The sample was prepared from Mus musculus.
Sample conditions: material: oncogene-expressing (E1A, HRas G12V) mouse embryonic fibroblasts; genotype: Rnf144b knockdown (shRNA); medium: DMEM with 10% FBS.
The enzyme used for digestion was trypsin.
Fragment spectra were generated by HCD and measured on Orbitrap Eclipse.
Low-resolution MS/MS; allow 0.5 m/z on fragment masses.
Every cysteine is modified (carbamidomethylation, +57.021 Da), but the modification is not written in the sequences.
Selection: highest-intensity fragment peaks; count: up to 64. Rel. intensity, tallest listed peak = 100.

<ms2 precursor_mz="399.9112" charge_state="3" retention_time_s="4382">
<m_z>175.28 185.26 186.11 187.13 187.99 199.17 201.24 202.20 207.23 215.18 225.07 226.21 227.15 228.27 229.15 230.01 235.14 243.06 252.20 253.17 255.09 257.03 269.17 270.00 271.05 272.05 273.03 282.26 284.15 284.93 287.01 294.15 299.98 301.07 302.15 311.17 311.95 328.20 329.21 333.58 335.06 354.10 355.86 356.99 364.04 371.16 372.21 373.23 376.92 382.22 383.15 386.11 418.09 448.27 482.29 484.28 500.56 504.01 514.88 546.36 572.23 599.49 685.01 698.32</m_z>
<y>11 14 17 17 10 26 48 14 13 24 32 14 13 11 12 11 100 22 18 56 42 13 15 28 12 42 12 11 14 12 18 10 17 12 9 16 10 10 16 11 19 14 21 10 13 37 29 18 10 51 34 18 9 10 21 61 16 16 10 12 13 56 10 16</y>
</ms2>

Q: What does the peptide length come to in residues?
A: 11 residues long.

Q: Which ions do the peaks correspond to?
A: {"175.28": "y1 +R", "272.05": "y2 +P", "371.16": "y3 +V", "484.28": "y4 +I", "698.32": "y6 +VD", "201.24": "b2 +VT", "599.49": "b6 or y5"}

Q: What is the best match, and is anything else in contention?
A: VTSLVVDIVPR
Certainty: 99%
Lower-ranked matches: none in contention

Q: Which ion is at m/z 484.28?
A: It is y4 at m/z 484.28: the last 4 residues (IVPR), charge 1+.

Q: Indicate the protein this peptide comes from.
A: Acylamino-acid-releasing enzyme (Apeh, Q8R146), residues 340 to 350.

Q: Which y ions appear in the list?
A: y1, y2, y3, y4 and y6.

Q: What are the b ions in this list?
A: b2.